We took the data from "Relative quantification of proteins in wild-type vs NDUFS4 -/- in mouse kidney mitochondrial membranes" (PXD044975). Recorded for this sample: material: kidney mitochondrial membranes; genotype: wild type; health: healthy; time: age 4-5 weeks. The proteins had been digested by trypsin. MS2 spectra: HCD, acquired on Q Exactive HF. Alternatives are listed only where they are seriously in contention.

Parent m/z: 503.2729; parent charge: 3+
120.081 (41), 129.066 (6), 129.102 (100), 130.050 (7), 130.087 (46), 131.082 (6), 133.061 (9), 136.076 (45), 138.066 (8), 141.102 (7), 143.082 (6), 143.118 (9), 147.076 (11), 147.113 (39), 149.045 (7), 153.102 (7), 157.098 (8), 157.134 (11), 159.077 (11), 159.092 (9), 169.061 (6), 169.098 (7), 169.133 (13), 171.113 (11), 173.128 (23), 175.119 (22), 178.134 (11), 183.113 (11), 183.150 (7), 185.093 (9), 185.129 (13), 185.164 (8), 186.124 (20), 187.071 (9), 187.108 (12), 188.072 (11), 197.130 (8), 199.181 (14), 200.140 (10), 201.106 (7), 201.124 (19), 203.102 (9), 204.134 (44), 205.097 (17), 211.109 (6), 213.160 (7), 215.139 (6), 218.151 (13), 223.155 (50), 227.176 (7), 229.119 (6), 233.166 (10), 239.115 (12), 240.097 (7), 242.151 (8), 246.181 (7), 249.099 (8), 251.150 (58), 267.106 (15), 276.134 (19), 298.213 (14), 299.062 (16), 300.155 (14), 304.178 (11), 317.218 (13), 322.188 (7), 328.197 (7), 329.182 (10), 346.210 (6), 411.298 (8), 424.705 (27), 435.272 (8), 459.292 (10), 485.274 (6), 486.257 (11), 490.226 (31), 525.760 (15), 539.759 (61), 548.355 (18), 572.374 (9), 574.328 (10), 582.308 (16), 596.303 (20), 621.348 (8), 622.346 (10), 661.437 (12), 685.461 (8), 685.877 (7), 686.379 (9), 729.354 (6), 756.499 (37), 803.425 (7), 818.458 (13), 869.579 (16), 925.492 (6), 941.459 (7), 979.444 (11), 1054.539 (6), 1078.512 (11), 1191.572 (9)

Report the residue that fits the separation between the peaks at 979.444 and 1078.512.
Gap: 99.068 | Match: valine (V) | Residue mass: 99.068

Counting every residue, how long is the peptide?
It contains 13 residues.

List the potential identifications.
HENVRPDMVLLGK, high

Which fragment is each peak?
147.11 -> y1; 204.13 -> y2; 317.22 -> y3; 685.88 -> y12++; 267.11 -> b2; 424.71 -> b7++; 979.44 -> b8; 490.23 -> b8++; 1078.51 -> b9; 539.76 -> b9++; 596.30 -> b10++; 129.10 -> y1-H2O; 130.09 -> y1-NH3; 186.12 -> y2-H2O; 187.11 -> y2-NH3; 249.10 -> b2-H2O; 239.12 -> a2; 686.38 -> y12++ isotope

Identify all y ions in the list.
y1, y2, y3 and y12.